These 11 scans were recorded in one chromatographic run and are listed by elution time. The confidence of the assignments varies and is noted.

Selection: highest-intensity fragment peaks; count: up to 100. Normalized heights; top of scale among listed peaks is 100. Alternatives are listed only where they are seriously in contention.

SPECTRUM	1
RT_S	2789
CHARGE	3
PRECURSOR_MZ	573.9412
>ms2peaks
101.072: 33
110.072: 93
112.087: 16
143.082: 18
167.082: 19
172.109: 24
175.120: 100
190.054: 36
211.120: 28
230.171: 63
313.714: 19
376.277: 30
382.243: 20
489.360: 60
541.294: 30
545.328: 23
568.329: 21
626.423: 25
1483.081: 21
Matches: {"(+42.01)-M(+15.99)NQTAS(+79.97)VSHHIK(+229.16)": "70%", "(+42.01)-M(+15.99)NQTASVS(+79.97)HHIK(+229.16)": "20%", "(+42.01)-M(+15.99)NQT(+79.97)ASVSHHIK(+229.16)": "10%"}
Same sequence; the site is what is uncertain.
Peak assignments, taking the likeliest candidate: imm H at 110.072, tag ion at 230.171, y2 at 489.360, b1 at 190.054, imm Q at 101.072, y1 at 376.277, y3 at 626.423, y8-H3PO4++ at 545.328, y4++ at 382.243, y3++ at 313.714

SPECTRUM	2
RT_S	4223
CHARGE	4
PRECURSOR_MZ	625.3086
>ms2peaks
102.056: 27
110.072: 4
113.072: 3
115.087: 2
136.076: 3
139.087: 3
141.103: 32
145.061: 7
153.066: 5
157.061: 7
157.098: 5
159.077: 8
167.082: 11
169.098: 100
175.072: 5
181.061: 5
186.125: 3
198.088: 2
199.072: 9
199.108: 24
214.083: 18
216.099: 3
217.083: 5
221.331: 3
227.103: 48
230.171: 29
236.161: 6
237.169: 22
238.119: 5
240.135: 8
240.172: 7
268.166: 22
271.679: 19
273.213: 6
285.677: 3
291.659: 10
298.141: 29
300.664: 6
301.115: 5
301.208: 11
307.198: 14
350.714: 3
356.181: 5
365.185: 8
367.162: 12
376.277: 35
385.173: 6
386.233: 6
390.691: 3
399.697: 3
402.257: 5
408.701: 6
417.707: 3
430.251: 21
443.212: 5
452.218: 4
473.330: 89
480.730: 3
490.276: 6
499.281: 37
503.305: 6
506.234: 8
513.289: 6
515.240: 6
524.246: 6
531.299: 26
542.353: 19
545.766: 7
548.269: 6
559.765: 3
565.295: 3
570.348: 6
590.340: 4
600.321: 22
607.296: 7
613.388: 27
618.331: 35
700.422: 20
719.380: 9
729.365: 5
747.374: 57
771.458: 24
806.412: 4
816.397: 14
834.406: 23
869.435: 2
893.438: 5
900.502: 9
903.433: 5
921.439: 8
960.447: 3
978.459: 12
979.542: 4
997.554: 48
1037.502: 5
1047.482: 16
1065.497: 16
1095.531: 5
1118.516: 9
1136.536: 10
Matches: {"(+229.16)-AETSESSGSAPAVPEASAS(+79.97)PK(+229.16)": "99%"}
Peak assignments: AP internal at 169.098, y2 at 473.330, b5 at 747.374, y8-H3PO4 at 997.554, PE internal at 227.103, y8-H3PO4++ at 499.281, b4 at 618.331, y1 at 376.277, AP-CO internal at 141.103, tag ion at 230.171, PEA internal at 298.141, y4-H3PO4 at 613.388, imm E at 102.056, b3 at 531.299, y6-H3PO4 at 771.458, PE-CO internal at 199.108, b6 at 834.406, b4-H2O at 600.321, y2++ at 237.169, PAV internal at 268.166, b2 at 430.251, y5-H3PO4 at 700.422, y3-H3PO4++ at 271.679, y3-H3PO4 at 542.353, b9-H2O at 1047.482, b9 at 1065.497, y4-H3PO4++ at 307.198, b6-H2O at 816.397, b8 at 978.459, b1 at 301.208, b10 at 1136.536, SE-H2O internal at 199.072, b10-H2O at 1118.516, a5 at 719.380, y7-H3PO4 at 900.502, APA internal at 240.135, SA internal at 159.077, b7 at 921.439, SS-H2O internal at 157.061, SG internal at 145.061, a1 at 273.213, y6-H3PO4++ at 386.233, PEAS internal at 385.173, a3 at 503.305, y8++ at 548.269, b3-H2O at 513.289, y8 at 1095.531, a2 at 402.257, a7 at 893.438, b7-H2O at 903.433, b5-H2O at 729.365, a9 at 1037.502, SS internal at 175.072, SE internal at 217.083, a4 at 590.340, a6 at 806.412, y5-H3PO4++ at 350.714, GSA internal at 216.099, b8-H2O at 960.447, PAVPEA internal at 565.295, y6 at 869.435, GSA-H2O internal at 198.088

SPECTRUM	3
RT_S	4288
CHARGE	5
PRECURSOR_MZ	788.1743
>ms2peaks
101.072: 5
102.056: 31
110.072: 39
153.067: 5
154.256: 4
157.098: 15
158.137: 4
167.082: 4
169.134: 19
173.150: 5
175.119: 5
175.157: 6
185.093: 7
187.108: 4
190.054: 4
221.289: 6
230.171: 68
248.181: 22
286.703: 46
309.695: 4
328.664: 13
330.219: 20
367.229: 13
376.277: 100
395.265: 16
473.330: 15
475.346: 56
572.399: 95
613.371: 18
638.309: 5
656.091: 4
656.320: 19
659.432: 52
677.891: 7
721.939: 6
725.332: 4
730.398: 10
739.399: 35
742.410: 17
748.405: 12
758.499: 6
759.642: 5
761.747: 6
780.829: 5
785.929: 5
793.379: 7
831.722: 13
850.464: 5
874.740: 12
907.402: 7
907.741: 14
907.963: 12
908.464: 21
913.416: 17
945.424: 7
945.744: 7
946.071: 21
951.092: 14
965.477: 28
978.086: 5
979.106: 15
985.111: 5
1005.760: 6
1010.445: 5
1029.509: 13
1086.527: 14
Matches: {"(+229.16)-HSSDVLK(+229.16)EESEDDQNHS(+79.97)DEDNTEVSPVK(+229.16)": "65%", "(+229.16)-HSSDVLK(+229.16)EESEDDQNHSDEDNT(+79.97)EVSPVK(+229.16)": "35%"}
Same sequence; the site is what is uncertain.
Peak assignments, taking the likeliest candidate: y1 at 376.277, y3 at 572.399, tag ion at 230.171, y2 at 475.346, y4 at 659.432, y3++ at 286.703, imm H at 110.072, imm E at 102.056, b13++ at 965.477, b20+++ 13C at 946.071, b12++ 13C at 908.464, y4++ at 330.219, b4 at 656.320, b7++ at 613.371, b9++ at 742.410, SP-CO internal at 157.098, b15++ at 1086.527, b19+++ 13C at 907.741, b14++ at 1029.509, b4++ at 328.664, b1 at 367.229, b12++ at 907.963, b20+++ at 945.744, SP internal at 185.093, b8++ at 677.891, b19+++ at 907.402, y5 at 758.499, b4-H2O at 638.309, b10++ at 785.929, imm Q at 101.072, VS internal at 187.108, SP-H2O internal at 167.082

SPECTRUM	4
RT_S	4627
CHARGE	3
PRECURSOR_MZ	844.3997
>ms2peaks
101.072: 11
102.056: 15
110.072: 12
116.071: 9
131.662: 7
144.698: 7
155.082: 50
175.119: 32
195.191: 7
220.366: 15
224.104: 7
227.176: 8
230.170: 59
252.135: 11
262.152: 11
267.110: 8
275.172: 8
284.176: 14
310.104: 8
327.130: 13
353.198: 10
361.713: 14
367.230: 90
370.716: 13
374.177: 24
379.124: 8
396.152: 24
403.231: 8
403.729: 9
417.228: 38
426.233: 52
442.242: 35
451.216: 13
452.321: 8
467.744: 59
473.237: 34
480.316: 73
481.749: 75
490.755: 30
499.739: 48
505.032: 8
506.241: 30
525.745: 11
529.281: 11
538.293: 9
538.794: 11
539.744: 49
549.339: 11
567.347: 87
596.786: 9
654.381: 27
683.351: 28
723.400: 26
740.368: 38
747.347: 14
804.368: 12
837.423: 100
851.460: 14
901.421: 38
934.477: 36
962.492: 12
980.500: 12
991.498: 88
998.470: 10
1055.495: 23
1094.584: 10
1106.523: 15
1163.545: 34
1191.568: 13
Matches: {"(+229.16)-HISSS(+79.97)QELLGDGPPGPGSPM(+15.99)SR": "95%", "(+229.16)-HISS(+79.97)SQELLGDGPPGPGSPM(+15.99)SR": "5%"}
Same sequence; the site is what is uncertain.
Peak assignments, taking the likeliest candidate: y9-CH4SO at 837.423, b1 at 367.230, y11-CH4SO at 991.498, b3 at 567.347, b2 at 480.316, y10-CH4SO++ at 467.744, tag ion at 230.170, b6-H3PO4++ at 426.233, GP internal at 155.082, b7++ at 539.744, y10++ at 499.739, y9 at 901.421, y8-CH4SO at 740.368, y10-CH4SO at 934.477, y4-CH4SO at 442.242, y13-CH4SO at 1163.545, y1 at 175.119, b7-H3PO4++ at 490.755, y4 at 506.241, y7-CH4SO at 683.351, b4 at 654.381, b5-H3PO4 at 723.400, y7++ at 374.177, y11 at 1055.495, y12-CH4SO at 1106.523, imm E at 102.056, y7 at 747.347, b3++ at 284.176, b6-H3PO4 at 851.460, b8 at 1191.568, GDGP internal at 327.130, y9++ at 451.216, b7-H3PO4 at 980.500, y8 at 804.368, imm H at 110.072, b3-H2O at 549.339, y2 at 262.152, GPP internal at 252.135, imm Q at 101.072, y10 at 998.470, a2 at 452.321, LL internal at 227.176, b3-H2O++ at 275.172

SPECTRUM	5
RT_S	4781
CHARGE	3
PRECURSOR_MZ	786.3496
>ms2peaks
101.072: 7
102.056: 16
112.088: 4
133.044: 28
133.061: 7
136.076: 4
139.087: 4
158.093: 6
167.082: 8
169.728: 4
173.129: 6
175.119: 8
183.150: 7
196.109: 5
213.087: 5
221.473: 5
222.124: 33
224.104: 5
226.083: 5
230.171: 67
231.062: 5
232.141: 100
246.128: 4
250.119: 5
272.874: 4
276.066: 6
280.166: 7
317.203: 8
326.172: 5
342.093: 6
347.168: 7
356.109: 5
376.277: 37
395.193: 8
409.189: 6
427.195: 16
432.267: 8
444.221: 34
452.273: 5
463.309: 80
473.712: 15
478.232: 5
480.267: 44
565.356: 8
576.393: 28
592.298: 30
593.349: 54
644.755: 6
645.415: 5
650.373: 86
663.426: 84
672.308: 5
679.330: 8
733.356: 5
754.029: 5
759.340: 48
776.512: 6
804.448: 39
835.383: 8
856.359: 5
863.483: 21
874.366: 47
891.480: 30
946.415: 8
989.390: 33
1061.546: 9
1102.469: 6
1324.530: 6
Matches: {"(+229.16)-TTC(+57.02)SS(+79.97)SEEDDC(+57.02)ISLSK(+229.16)": "70%", "(+229.16)-TTC(+57.02)SSS(+79.97)EEDDC(+57.02)ISLSK(+229.16)": "25%"}
Same sequence; the site is what is uncertain.
Peak assignments, taking the likeliest candidate: y4 at 663.426, y2 at 463.309, tag ion at 230.171, y13-H2O++ at 874.366, y1 at 376.277, b3 at 592.298, imm C(cam) at 133.044, y3 at 576.393, imm E at 102.056, b6-H3PO4 at 835.383, b4 at 679.330, b2 at 432.267, y5 at 776.512, y4-H2O at 645.415

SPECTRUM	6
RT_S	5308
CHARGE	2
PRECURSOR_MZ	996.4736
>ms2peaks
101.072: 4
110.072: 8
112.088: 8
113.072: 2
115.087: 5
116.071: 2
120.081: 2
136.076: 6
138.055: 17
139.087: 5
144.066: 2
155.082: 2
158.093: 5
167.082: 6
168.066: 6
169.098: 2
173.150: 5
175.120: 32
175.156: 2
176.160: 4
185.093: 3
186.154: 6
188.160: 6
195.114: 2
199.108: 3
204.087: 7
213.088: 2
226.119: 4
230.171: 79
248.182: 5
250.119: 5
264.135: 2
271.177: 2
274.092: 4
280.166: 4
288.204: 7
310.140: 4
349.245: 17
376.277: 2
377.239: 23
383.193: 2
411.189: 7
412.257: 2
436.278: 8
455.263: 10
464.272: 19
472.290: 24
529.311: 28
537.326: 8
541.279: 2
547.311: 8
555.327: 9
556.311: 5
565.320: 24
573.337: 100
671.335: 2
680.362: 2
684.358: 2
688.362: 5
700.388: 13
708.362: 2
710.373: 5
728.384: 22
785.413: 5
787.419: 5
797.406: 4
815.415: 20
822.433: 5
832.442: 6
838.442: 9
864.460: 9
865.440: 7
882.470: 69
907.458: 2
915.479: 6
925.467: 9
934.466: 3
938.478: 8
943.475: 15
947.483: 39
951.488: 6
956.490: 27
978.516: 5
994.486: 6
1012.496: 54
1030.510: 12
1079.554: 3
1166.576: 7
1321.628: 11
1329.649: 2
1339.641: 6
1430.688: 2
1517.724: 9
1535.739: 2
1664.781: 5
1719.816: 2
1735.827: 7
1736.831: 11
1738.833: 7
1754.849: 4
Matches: {"(+229.16)-FSTYSQS(+79.97)PPDTPSLR": "99%"}
Peak assignments: y5 at 573.337, tag ion at 230.171, y8 at 882.470, b7-H3PO4 at 1012.496, precursor-H3PO4++ at 947.483, y1 at 175.120, y4 at 472.290, b3 at 565.320, b1 at 377.239, b4 at 728.384, b5 at 815.415, b2 at 464.272, a1 at 349.245, b6 at 943.475, a4 at 700.388, b10-H3PO4 at 1321.628, y4-NH3 at 455.263, y8-H2O at 864.460, b6-H2O at 925.467, y14-H3PO4 at 1517.724, y5-H2O at 555.327, imm R-NH3 at 112.088, a3 at 537.326, b3-H2O at 547.311, a2 at 436.278, y8-NH3 at 865.440, y11-H3PO4 at 1166.576, PPDT internal at 411.189, y2 at 288.204, imm Y at 136.076, a6 at 915.479, PS-H2O internal at 167.082, y9-H3PO4 at 951.488, y6 at 688.362, y1-NH3 at 158.093, a5 at 787.419, b4-H2O at 710.373, y7 at 785.413, y5-NH3 at 556.311, imm Q at 101.072, PPD internal at 310.140, b5-H2O at 797.406, PS internal at 185.093, y10-H3PO4 at 1079.554, TP internal at 199.108, y13-H3PO4 at 1430.688, y6-NH3 at 671.335, PP internal at 195.114, PD internal at 213.088, y2-NH3 at 271.177, y12-H3PO4 at 1329.649, imm F at 120.081

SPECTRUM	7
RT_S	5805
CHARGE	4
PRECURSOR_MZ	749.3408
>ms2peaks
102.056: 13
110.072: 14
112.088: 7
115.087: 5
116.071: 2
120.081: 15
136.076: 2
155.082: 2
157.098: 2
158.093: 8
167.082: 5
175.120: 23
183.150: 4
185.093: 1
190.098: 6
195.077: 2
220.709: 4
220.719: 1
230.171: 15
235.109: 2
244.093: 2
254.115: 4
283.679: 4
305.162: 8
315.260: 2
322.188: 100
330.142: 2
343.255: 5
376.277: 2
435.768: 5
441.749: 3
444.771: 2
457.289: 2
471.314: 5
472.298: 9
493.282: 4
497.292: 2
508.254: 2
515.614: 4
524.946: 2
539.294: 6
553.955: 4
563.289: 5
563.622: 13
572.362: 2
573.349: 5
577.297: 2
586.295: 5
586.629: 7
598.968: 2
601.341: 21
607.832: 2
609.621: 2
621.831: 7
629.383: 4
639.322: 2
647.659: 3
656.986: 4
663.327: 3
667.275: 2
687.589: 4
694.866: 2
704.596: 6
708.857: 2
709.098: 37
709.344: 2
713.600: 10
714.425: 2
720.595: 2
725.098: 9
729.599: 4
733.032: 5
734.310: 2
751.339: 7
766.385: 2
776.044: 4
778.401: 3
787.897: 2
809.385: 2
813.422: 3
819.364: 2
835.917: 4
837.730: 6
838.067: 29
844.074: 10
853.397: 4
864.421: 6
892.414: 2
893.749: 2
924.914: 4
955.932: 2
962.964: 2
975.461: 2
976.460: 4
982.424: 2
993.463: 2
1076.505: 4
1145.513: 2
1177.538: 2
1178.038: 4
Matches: {"(+229.16)-LEELRDGAESSRDS(+79.97)M(+15.99)EINEADFR": "50%", "(+229.16)-LEELRDGAESS(+79.97)RDSM(+15.99)EINEADFR": "25%", "(+229.16)-LEELRDGAES(+79.97)SRDSM(+15.99)EINEADFR": "25%"}
Same sequence; the site is what is uncertain.
Peak assignments, taking the likeliest candidate: y2 at 322.188, y1 at 175.120, b3 at 601.341, tag ion at 230.171, imm F at 120.081, imm E at 102.056, b2 at 472.298, y1-NH3 at 158.093, y2-NH3 at 305.162, imm R-NH3 at 112.088, y6 at 751.339, b9++ at 621.831, y7 at 864.421, b1 at 343.255, b13+++ at 563.289, a3 at 573.349, b5++ at 435.768, b6++ at 493.282, b13-NH3++ at 835.917, y9-CH4SO at 1076.505, b12-NH3++ at 778.401, y8 at 993.463, a1 at 315.260, y8-H2O at 975.461, y4 at 508.254, NE internal at 244.093, b11++ at 708.857, y6-NH3 at 734.310, b12+++ at 524.946, b4 at 714.425

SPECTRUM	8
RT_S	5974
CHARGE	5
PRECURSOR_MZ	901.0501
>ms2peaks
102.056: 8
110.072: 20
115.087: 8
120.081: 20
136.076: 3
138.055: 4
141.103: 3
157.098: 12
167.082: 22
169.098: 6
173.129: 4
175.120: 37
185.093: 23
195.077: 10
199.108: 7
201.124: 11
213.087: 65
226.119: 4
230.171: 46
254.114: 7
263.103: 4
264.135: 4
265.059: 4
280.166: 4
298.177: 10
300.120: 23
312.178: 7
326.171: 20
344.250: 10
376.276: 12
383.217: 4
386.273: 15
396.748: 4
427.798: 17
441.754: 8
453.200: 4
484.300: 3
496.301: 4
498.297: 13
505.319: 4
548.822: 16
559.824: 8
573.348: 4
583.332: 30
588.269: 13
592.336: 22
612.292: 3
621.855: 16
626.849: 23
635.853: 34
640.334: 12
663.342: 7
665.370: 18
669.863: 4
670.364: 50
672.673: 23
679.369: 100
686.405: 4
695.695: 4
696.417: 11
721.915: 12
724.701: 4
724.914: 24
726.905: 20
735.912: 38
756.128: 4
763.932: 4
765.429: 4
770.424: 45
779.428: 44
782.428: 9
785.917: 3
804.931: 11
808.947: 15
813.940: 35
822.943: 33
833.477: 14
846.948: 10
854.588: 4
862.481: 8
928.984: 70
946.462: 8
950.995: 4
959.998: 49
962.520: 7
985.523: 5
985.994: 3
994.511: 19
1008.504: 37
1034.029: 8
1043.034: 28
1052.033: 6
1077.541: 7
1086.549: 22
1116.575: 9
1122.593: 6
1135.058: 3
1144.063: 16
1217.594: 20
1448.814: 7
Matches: {"(+229.16)-RPPSQSLTSSSLSSPDIFDSPS(+79.97)PEEDK(+229.16)EEHISLAHR": "90%", "(+229.16)-RPPSQSLTSSSLSSPDIFDS(+79.97)PSPEEDK(+229.16)EEHISLAHR": "5%"}
Same sequence; the site is what is uncertain.
Peak assignments, taking the likeliest candidate: b11++ at 679.369, b16++ at 928.984, PD internal at 213.087, b11-H2O++ at 670.364, y14++ at 959.998, tag ion at 230.171, b13-H2O++ at 770.424, b13++ at 779.428, b12++ at 735.912, y1 at 175.120, b14-H2O++ at 813.940, b10++ at 635.853, b14++ at 822.943, y5 at 583.332, y16-H3PO4++ at 1043.034, y10++ at 724.914, b10-H2O++ at 626.849, PS internal at 185.093, SPD internal at 300.120, b9++ at 592.336, PS-H2O internal at 167.082, y17-H3PO4++ at 1086.549, PDI internal at 326.171, b12-H2O++ at 726.905, imm H at 110.072, y19-H3PO4++ at 1217.594, imm F at 120.081, y15-H3PO4++ at 994.511, b8++ at 548.822, y18-H3PO4++ at 1144.063, b1 at 386.273, y7 at 833.477, PDIFD internal at 588.269, b7++ at 498.297, PS-CO internal at 157.098, y14+++ at 640.334, y6 at 696.417, SL internal at 201.124, y12++ at 846.948, y11++ at 782.428, b19++ at 1116.575, imm E at 102.056, b6++ at 441.754, y2 at 312.178, y8 at 962.520, y10 at 1448.814, b17++ at 985.523, FD internal at 263.103, SL-CO internal at 173.129, y3 at 383.217, y4 at 496.301, PS(+79.97) internal at 265.059, y14-H2O++ at 950.995

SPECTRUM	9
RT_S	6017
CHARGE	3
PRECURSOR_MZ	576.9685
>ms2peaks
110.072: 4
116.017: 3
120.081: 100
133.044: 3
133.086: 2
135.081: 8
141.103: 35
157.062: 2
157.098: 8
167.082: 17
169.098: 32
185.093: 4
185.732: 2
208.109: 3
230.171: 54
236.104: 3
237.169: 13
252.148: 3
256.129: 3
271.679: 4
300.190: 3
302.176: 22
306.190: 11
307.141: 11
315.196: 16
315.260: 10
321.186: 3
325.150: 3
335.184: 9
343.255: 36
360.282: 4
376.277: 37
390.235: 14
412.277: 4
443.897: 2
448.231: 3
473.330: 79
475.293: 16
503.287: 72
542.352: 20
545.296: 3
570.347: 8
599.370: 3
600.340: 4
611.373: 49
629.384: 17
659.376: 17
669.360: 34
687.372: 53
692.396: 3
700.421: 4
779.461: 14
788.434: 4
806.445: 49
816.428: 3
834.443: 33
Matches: {"(+229.16)-LC(+57.02)PSFPASS(+79.97)PK(+229.16)": "98%"}
Peak assignments: imm F at 120.081, y2 at 473.330, b2 at 503.287, tag ion at 230.171, b4 at 687.372, a5 at 806.445, y1 at 376.277, b1 at 343.255, PA-CO internal at 141.103, b4-H2O at 669.360, b5 at 834.443, PA internal at 169.098, y3-H3PO4 at 542.352, a4 at 659.376, y4-H3PO4 at 629.384, PS-H2O internal at 167.082, a2 at 475.293, y4-H3PO4++ at 315.196, y2++ at 237.169, a1 at 315.260, PS-CO internal at 157.098, b3 at 600.340, y3-H3PO4++ at 271.679, PS internal at 185.093, y5-H3PO4 at 700.421, b5-H2O at 816.428, PAS internal at 256.129, imm C(cam) at 133.044, y6++ at 448.231

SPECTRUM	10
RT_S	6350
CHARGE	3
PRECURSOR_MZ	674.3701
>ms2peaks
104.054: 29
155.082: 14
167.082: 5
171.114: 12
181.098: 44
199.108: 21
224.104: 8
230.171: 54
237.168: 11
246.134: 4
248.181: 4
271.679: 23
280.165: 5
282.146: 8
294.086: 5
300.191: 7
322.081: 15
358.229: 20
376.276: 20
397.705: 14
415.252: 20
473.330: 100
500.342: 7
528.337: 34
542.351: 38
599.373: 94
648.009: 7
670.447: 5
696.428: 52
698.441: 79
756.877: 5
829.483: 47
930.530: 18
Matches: {"(+229.16)-QGIAVMTPTVPGS(+79.97)PK(+229.16)": "99%"}
Peak assignments: y2 at 473.330, b4 at 599.373, b5 at 698.441, tag ion at 230.171, y5-H3PO4 at 696.428, b6 at 829.483, TP-H2O internal at 181.098, y3-H3PO4 at 542.351, b3 at 528.337, imm M at 104.054, y3-H3PO4++ at 271.679, TP internal at 199.108, b1 at 358.229, b2 at 415.252, y1 at 376.276, b7 at 930.530, PGS(+79.97) internal at 322.081, y5++ at 397.705, PG internal at 155.082, GI internal at 171.114, y2++ at 237.168, a3 at 500.342, y4-H3PO4++ at 300.191, a5 at 670.447

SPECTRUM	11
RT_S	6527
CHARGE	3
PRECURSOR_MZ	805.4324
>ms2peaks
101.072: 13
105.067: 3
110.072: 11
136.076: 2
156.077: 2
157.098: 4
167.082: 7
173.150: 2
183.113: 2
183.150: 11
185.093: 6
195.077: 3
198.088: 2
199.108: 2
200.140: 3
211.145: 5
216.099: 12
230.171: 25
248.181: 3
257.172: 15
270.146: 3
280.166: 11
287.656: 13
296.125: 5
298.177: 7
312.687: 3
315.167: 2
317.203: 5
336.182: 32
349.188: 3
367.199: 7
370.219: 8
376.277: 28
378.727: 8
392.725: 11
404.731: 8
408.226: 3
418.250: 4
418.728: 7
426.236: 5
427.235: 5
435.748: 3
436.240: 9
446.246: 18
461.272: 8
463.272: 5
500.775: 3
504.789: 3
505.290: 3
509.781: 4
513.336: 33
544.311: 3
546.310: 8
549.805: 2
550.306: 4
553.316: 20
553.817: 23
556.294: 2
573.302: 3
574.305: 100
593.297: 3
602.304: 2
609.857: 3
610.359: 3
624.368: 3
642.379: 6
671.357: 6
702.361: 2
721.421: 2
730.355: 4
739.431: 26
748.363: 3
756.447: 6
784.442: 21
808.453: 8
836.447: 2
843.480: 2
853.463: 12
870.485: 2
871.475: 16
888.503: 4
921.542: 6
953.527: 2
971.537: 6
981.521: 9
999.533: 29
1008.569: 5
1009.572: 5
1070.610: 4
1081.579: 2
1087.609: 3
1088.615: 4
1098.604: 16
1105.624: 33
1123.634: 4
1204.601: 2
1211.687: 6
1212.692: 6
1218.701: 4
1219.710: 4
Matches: {"(+229.16)-SEQPLSQVLPSLS(+79.97)PEHK(+229.16)": "99%"}
Peak assignments: b3 at 574.305, y2 at 513.336, y8-H3PO4 at 1105.624, b7 at 999.533, y1 at 376.277, y4 at 739.431, tag ion at 230.171, y8-H3PO4++ 13C at 553.817, b5 at 784.442, y8-H3PO4++ at 553.316, b2 at 446.246, b6 at 871.475, b8 at 1098.604, y2++ at 257.172, imm Q at 101.072, b6-H2O at 853.463, SQ internal at 216.099, PLS-H2O internal at 280.166, imm H at 110.072, PL-CO internal at 183.150, b7-H2O at 981.521, y6-H3PO4++ at 461.272, a3 at 546.310, y5-H3PO4++ at 404.731, y5-H3PO4 at 808.453, y4++ at 370.219, PLS internal at 298.177, PS-H2O internal at 167.082, b9 13C at 1212.692, PS internal at 185.093, b9 at 1211.687, y3 at 642.379, a7 at 971.537, y6-H3PO4 at 921.542, a5 at 756.447, b4 at 671.357, PL internal at 211.145, QPLS internal at 426.236, b1 at 317.203, y7-H3PO4 13C at 1009.572, y7-H3PO4 at 1008.569, a2 at 418.250, y9-H3PO4 13C at 1219.710, y9-H3PO4 at 1218.701, PS-CO internal at 157.098, a8 at 1070.610, y9-H3PO4++ 13C at 610.359, y7-H3PO4++ 13C at 505.290, y3-H2O++ at 312.687, y3-H2O at 624.368, y9-H3PO4++ at 609.857, y7-H3PO4++ at 504.789, y8-H2O++ at 593.297, SQV internal at 315.167, a6 at 843.480, b3-H2O at 556.294, y4-H2O at 721.421, y8++ at 602.304, SQ-H2O internal at 198.088, b8-NH3 at 1081.579

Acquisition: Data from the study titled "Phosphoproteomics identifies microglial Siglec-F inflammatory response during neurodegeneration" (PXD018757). Sample organism: Mus musculus. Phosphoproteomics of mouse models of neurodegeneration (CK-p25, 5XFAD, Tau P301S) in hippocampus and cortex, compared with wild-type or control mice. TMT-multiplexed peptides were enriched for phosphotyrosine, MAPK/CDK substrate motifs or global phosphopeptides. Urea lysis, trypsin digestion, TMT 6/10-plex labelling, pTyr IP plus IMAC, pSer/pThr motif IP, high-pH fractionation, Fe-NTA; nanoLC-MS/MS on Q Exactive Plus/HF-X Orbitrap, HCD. Conditions of this sample: method: TMT labelled, phosphopeptide enrichment, LC-MS/MS. Enzymatic digestion was performed using trypsin. Fragment ions were generated by HCD.